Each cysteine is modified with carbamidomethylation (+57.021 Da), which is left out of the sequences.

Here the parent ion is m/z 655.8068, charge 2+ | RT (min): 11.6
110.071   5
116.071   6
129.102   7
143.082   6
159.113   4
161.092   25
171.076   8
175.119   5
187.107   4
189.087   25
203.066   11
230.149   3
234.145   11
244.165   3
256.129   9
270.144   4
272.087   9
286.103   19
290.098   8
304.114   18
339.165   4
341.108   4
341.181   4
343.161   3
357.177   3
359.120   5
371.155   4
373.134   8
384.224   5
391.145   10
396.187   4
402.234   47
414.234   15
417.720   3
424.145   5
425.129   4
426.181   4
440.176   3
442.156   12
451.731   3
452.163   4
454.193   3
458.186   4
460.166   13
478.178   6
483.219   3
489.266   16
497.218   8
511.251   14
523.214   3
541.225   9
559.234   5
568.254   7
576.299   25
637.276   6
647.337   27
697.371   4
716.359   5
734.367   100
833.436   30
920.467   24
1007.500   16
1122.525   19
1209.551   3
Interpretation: TSDSSVSASSPASK
Chance of being right: 99%
Lower-ranked matches: n/a
Elemental formula: C51H87N15O25; Monoisotopic mass: 1309.5998 Da; Explained intensity: 76%; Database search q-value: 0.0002; Source protein: RNA polymerase I 49 kDa subunit (A0A0F7SYP1); Residues: 20-33; Precursor neutral mass: 1309.599 Da; Order not shown by the fragments: P11-A12, S13-K14
Peak identities: 129.102 [y1-H2O], 159.113 [internal SV-CO], 161.092 [a2], 171.076 [b2-H2O], 187.107 [internal SV], 189.087 [b2], 203.066 [internal SD], 234.145 [y2], 256.129 [internal SPA], 272.087 [internal SDS-H2O], 286.103 [b3-H2O], 290.098 [internal SDS], 304.114 [b3], 343.161 [internal ASSP], 373.134 [b4-H2O], 384.224 [y4-H2O], 391.145 [b4], 402.234 [y4], 451.731 [y10-H2O++], 460.166 [b5-H2O], 478.178 [b5], 489.266 [y5], 559.234 [b6-H2O], 576.299 [y6], 647.337 [y7], 716.359 [y8-H2O], 734.367 [y8], 833.436 [y9], 920.467 [y10], 1007.500 [y11], 1122.525 [y12], 1209.551 [y13]

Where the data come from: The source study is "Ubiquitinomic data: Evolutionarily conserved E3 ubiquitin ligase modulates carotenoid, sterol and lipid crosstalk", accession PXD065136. Sample organism: Phaffia rhodozyma. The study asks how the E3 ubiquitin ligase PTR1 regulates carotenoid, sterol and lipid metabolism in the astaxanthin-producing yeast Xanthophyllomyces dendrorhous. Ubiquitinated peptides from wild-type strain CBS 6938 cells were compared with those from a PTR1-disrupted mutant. Sample details: strain: CBS 6938; material: cells; time: 12 h culture; extract: K-ε-GG ubiquitin remnant peptide enrichment. Digested with trypsin. Instrument: Q Exactive HF-X, HCD.